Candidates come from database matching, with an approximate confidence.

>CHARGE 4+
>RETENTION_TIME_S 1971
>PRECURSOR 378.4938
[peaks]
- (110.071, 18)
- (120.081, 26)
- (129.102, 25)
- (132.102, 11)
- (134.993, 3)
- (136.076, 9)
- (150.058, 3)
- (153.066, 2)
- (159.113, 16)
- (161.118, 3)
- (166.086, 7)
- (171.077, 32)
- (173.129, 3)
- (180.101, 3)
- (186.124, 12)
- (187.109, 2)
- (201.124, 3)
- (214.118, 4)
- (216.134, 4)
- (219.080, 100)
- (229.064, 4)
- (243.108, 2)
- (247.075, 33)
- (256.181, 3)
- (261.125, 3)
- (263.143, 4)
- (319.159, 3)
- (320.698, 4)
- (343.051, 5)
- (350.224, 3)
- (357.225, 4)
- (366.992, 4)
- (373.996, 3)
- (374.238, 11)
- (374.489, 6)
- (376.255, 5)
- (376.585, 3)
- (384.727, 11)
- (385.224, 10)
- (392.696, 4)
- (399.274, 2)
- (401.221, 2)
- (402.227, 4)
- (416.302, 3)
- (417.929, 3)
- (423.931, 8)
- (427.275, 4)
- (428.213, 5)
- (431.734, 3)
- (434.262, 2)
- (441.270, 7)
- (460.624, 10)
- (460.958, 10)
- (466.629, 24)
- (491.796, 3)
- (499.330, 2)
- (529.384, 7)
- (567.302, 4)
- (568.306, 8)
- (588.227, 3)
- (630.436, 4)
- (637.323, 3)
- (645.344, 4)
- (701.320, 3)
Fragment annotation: 132.102 is y1+; 416.302 is y3+; 529.384 is y4+; 630.436 is y5+; 376.255 is y9+++; 256.181 is b2+; 385.224 is b3+; 320.698 is b5++; 384.727 is b6++; 441.270 is b7++; 491.796 is b8++; 417.929 is b10+++; 460.624 is b11+++; 399.274 is y3-NH3+; 120.081 is b2-NH3++; 357.225 is a3+; 373.996 is prec-H2O++++; 374.238 is prec-NH3++++; 374.489 is prec-NH3++++ isotope; 460.958 is b11+++ isotope
Interpretation: VREVRQLTLRKL (confidence 99%)
Modifications: none
Monoisotopic mass: 1509.9467 Da
Precursor error: -0.4 ppm
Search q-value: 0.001
Organism: Homo sapiens
Neutral mass: 1509.946 Da
Residues the ladder does not order: V1-R2, V4-R5

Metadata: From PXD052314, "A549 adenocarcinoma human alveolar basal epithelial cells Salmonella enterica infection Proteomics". The study covers Escherichia coli and Homo sapiens. Sample details: strain: A549; material: cells. These peptides were analyzed without prior protease digestion. Note that the data were acquired on Orbitrap Exploris 480 with HCD fragmentation.